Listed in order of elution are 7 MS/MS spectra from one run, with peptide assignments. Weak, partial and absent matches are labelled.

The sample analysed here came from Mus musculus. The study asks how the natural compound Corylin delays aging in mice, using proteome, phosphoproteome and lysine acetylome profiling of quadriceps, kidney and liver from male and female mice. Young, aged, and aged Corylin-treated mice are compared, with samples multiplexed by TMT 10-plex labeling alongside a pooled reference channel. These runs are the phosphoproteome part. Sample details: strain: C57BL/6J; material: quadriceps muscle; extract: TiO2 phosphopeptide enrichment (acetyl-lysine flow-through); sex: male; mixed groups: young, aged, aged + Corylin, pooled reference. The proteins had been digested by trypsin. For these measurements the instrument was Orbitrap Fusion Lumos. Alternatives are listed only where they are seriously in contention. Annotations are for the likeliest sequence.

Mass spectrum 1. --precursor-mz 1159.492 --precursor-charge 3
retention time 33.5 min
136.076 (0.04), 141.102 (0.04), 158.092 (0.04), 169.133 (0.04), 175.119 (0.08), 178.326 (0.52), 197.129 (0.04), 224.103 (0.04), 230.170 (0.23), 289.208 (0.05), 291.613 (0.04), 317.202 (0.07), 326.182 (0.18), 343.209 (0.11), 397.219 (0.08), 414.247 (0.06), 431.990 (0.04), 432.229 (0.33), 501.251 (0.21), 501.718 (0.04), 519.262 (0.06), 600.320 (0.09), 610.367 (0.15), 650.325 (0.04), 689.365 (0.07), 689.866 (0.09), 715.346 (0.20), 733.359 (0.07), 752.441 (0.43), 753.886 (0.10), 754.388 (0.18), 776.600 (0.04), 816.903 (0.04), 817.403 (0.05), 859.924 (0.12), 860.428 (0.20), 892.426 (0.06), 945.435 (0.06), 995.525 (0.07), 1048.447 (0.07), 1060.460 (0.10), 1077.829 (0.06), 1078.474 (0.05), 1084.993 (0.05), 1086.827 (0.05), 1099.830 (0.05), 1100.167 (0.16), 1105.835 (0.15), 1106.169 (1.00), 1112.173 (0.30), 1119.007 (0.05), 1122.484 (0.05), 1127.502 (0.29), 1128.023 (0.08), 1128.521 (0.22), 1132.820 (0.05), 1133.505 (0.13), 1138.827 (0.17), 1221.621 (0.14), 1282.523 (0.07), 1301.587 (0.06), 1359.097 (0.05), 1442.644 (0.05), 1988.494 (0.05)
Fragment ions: {"136.08": "Y immonium", "158.09": "y1-NH3", "175.12": "y1", "230.17": "cleaved tag", "289.21": "a1", "317.20": "b1", "326.18": "y3-NH3", "343.21": "y3", "397.22": "y4-NH3", "414.25": "y4", "432.23": "b2", "501.25": "b3-H2O", "519.26": "b3", "600.32": "b4-H2O", "610.37": "y6", "689.37": "y13²⁺", "689.87": "y13²⁺ iso1", "715.35": "b5-H2O", "733.36": "b5", "752.44": "y8", "753.89": "y14²⁺", "754.39": "y14²⁺ iso1", "945.44": "b7-H2O", "995.53": "y10", "1060.46": "b8-H2O", "1078.47": "b8", "1221.62": "y12"}
Suggested sequence: (+229.16)-SDSVDTEDS(+79.97)GYGGDM(+15.99)EERPEQDAAPVAPAR
Est. probability: 60%
Lower-ranked matches: (+229.16)-SDSVDTEDSGY(+79.97)GGDM(+15.99)EERPEQDAAPVAPAR [20%]; (+229.16)-SDSVDT(+79.97)EDSGYGGDM(+15.99)EERPEQDAAPVAPAR [10%]
Too few site-determining ions to place the modification firmly.

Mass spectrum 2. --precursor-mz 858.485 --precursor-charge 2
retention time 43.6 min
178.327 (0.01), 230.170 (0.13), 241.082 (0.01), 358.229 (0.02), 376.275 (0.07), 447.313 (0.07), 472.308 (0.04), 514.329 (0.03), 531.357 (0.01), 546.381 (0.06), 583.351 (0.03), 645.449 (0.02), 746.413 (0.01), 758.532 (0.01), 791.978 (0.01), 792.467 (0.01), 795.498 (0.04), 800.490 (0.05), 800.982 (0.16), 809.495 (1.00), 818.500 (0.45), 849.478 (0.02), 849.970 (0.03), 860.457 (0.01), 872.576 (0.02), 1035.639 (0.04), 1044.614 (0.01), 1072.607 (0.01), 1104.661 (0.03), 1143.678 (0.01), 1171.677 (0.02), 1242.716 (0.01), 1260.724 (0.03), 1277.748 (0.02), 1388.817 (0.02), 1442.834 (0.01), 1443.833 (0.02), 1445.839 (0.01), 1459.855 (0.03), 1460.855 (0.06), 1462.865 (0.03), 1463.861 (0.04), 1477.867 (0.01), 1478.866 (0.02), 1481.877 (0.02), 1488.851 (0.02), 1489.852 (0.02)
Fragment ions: {"230.17": "cleaved tag", "358.23": "b1", "376.28": "y1", "447.31": "y2", "514.33": "b2", "546.38": "y3", "583.35": "b3-H3PO4", "645.45": "y4", "746.41": "b4-H3PO4", "758.53": "y5", "809.50": "prec-H3PO4²⁺", "849.48": "prec-H2O²⁺", "849.97": "prec-NH3²⁺", "860.46": "b5-H3PO4", "872.58": "y6", "1035.64": "y7", "1072.61": "b7-H3PO4", "1104.66": "y8-H3PO4", "1171.68": "b8-H3PO4", "1242.72": "b9-H3PO4"}
Suggested sequence: (+229.16)-QRS(+79.97)YNLVVAK(+229.16)
Est. probability: 99%

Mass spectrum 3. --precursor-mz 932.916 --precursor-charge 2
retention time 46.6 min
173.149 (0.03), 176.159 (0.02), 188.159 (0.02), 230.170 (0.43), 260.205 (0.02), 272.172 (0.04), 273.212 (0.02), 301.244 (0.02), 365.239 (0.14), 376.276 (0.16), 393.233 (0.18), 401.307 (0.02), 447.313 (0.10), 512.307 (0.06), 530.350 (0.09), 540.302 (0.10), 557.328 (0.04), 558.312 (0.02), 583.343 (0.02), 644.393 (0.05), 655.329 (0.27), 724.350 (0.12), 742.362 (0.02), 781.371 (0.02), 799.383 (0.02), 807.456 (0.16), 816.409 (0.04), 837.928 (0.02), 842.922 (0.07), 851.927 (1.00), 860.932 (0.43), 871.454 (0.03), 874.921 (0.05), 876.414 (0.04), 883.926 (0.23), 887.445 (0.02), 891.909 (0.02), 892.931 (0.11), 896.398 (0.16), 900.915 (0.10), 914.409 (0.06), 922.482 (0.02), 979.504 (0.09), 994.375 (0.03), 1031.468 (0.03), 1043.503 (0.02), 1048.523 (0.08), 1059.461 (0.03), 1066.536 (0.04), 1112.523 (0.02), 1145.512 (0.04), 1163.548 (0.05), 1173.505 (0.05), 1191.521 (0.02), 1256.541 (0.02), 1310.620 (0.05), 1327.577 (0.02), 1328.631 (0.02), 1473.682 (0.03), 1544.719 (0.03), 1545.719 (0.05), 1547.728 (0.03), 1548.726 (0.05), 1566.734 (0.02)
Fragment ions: {"230.17": "cleaved tag", "365.24": "a1", "376.28": "y1", "393.23": "b1", "447.31": "y2", "512.31": "a2", "530.35": "y3-CH4SO", "540.30": "b2", "644.39": "y4-CH4SO", "655.33": "b3", "724.35": "b4-H3PO4", "781.37": "b5-H3PO4", "807.46": "y5-CH4SO", "871.45": "y5", "883.93": "prec-H3PO4²⁺", "896.40": "b6-H3PO4", "900.92": "prec-CH4SO²⁺", "922.48": "y6-CH4SO", "979.50": "y7-CH4SO", "994.38": "b6", "1043.50": "y7", "1059.46": "b7-H3PO4", "1112.52": "y8-H3PO4", "1173.51": "b8-H3PO4"}
Suggested sequence: (+229.16)-YFDS(+79.97)GDYNM(+15.99)AK(+229.16)
Est. probability: 99%

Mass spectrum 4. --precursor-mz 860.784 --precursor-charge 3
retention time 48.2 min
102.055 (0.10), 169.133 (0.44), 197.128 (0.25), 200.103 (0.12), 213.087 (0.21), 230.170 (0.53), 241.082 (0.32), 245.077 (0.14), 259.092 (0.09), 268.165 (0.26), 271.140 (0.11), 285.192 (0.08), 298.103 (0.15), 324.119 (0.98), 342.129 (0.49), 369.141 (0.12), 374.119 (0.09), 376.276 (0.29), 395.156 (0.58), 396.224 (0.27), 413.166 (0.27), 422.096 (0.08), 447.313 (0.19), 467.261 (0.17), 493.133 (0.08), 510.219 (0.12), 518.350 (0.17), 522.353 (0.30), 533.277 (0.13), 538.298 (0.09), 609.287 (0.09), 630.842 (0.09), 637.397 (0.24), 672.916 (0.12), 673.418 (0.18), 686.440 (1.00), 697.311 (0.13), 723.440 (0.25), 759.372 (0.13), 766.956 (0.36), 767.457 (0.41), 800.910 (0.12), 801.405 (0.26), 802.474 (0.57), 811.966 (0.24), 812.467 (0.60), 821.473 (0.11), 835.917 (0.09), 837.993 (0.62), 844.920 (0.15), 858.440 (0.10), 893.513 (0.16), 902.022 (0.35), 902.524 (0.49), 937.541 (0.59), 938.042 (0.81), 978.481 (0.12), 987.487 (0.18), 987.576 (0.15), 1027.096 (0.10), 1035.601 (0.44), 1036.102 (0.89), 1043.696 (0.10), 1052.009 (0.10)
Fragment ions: {"102.06": "E immonium", "169.13": "int PV-CO", "197.13": "int PV", "200.10": "int AQ", "230.17": "cleaved tag", "241.08": "b2-H3PO4", "268.17": "int APV", "271.14": "int AQA", "342.13": "b3-H3PO4", "376.28": "y1", "396.22": "int PVAQ", "413.17": "b4-H3PO4", "422.10": "b3-H2O", "447.31": "y2", "467.26": "int PVAQA", "493.13": "b4-H2O", "510.22": "b5-H3PO4", "518.35": "y3", "522.35": "y6²⁺", "538.30": "int PVAQAA", "609.29": "b6-H3PO4", "637.40": "y8²⁺", "672.92": "y9²⁺", "673.42": "y9²⁺ iso1", "686.44": "y5", "723.44": "y10²⁺", "766.96": "y11²⁺", "767.46": "y11²⁺ iso1", "802.47": "y12²⁺", "837.99": "y13²⁺", "893.51": "y14-NH3²⁺", "902.02": "y14²⁺", "902.52": "y14²⁺ iso1", "937.54": "y15²⁺", "938.04": "y15²⁺ iso1", "1027.10": "y17-NH3²⁺", "1035.60": "y17²⁺", "1036.10": "y17²⁺ iso1", "1043.70": "y6"}
Suggested sequence: (+42.01)-S(+79.97)ETAPVAQAASTATEK(+229.16)PAAAK(+229.16)
Est. probability: 70%
Lower-ranked matches: (+42.01)-SET(+79.97)APVAQAASTATEK(+229.16)PAAAK(+229.16) [30%]
Too few site-determining ions to place the modification firmly.

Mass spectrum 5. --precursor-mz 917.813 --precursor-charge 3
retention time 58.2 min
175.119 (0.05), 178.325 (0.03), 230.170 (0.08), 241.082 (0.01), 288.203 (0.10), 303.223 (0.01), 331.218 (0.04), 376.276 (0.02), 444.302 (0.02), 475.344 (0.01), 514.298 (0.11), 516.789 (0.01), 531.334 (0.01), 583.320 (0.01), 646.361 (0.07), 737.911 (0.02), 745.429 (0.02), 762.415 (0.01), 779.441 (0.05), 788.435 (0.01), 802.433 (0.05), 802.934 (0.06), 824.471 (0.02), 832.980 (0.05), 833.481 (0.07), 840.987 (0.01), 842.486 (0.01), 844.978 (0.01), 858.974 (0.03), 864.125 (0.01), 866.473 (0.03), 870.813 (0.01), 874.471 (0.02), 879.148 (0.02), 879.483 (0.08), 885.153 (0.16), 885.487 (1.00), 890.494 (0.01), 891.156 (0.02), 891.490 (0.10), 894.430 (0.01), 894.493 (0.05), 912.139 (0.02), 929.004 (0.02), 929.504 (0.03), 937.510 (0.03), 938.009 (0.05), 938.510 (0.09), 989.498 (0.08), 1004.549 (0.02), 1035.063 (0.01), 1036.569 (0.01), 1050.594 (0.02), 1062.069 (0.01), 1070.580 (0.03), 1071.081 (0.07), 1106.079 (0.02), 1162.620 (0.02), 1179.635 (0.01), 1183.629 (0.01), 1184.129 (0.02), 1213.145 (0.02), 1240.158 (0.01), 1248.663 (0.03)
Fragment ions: {"175.12": "y1", "230.17": "cleaved tag", "288.20": "y2", "303.22": "a1", "331.22": "b1", "444.30": "b2", "514.30": "y4", "531.33": "b3", "583.32": "y5-H3PO4", "646.36": "b4", "737.91": "b9²⁺", "745.43": "b5", "779.44": "y7-H3PO4", "802.43": "b10²⁺", "802.93": "b10²⁺ iso1", "832.98": "y13-H3PO4²⁺", "833.48": "y13-H3PO4²⁺ iso1", "858.97": "b11²⁺", "866.47": "y8-H3PO4", "874.47": "b6", "885.15": "prec-H3PO4³⁺", "885.49": "b12-H2O²⁺", "890.49": "y14-H3PO4²⁺", "894.49": "b12²⁺", "912.14": "prec-NH3³⁺", "929.00": "b13-H2O²⁺", "929.50": "b13-NH3²⁺", "937.51": "y9-H3PO4", "938.01": "b13²⁺", "938.51": "b13²⁺ iso1", "989.50": "b7", "1004.55": "y16-H3PO4²⁺", "1050.59": "y10-H3PO4", "1062.07": "y17-H3PO4²⁺", "1070.58": "b16-H3PO4²⁺", "1071.08": "b16-H3PO4²⁺ iso1", "1179.64": "y11-H3PO4", "1183.63": "b18-H3PO4²⁺", "1184.13": "b18-H3PO4²⁺ iso1"}
Suggested sequence: (+229.16)-TLSDVEDQK(+229.16)ELASPVS(+79.97)PELR
Est. probability: 98%

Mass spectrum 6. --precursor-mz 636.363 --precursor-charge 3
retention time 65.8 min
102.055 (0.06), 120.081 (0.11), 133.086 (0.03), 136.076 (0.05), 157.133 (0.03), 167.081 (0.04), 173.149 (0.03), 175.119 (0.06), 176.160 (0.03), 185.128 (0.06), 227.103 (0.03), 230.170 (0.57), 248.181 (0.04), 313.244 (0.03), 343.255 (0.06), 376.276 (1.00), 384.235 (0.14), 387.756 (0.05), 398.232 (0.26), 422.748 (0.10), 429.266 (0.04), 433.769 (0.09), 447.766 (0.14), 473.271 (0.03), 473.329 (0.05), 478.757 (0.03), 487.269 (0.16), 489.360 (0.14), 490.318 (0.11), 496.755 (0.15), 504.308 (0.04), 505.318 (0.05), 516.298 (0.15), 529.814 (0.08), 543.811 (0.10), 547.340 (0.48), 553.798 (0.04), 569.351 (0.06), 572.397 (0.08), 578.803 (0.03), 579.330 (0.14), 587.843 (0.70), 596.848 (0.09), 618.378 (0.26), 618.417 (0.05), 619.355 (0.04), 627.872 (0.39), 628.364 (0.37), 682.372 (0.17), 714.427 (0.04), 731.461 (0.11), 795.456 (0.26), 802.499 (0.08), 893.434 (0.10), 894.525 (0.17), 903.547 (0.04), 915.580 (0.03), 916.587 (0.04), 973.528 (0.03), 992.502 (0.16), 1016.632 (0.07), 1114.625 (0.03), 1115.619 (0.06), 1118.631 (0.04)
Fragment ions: {"230.17": "cleaved tag", "376.28": "y1", "429.27": "b2", "490.32": "y2", "516.30": "b3", "547.34": "y3", "618.38": "y4", "682.37": "b5-H3PO4", "731.46": "y5", "795.46": "b6-H3PO4", "802.50": "y6", "893.43": "b6", "894.53": "b7-H3PO4", "915.58": "y7", "992.50": "b7"}
Suggested sequence: (+229.16)-QASPS(+79.97)IVIALAGNK(+229.16)
Est. probability: 90%
Lower-ranked matches: (+229.16)-QAS(+79.97)PSIVIALAGNK(+229.16) [5%]
Too few site-determining ions to place the modification firmly.

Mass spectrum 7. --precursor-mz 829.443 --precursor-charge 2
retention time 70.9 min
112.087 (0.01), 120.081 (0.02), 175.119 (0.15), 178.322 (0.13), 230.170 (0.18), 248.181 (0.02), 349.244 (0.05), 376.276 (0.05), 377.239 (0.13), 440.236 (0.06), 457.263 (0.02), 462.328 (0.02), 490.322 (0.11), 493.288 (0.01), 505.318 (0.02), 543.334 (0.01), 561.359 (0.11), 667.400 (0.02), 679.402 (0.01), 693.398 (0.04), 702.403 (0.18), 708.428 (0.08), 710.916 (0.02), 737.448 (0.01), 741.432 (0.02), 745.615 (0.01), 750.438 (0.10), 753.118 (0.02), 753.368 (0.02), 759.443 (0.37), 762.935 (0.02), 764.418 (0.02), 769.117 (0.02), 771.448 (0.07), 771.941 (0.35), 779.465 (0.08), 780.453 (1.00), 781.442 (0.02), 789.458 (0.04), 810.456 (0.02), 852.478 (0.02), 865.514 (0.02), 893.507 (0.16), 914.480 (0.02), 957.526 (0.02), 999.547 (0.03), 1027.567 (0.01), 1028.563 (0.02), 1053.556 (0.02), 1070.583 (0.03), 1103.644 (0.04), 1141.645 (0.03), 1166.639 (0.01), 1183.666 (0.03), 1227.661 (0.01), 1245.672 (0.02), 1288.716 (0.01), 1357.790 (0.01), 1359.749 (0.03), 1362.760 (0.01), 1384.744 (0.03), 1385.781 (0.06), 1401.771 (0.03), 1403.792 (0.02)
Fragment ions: {"112.09": "R-NH3 immonium", "120.08": "F immonium", "175.12": "y1", "230.17": "cleaved tag", "349.24": "a1", "377.24": "b1", "457.26": "y4-H3PO4", "462.33": "a2", "490.32": "b2", "561.36": "b3", "667.40": "y6-H3PO4", "693.40": "b11-H3PO4²⁺", "708.43": "b4", "779.47": "b5", "780.45": "prec-H3PO4²⁺", "781.44": "y7-H3PO4", "852.48": "y8-H3PO4", "865.51": "a6", "893.51": "b6", "999.55": "y9-H3PO4", "1070.58": "y10-H3PO4", "1103.64": "b8", "1183.67": "y11-H3PO4", "1385.78": "b11-H3PO4"}
Suggested sequence: (+229.16)-FLAFANPLS(+79.97)GRR
Est. probability: 99%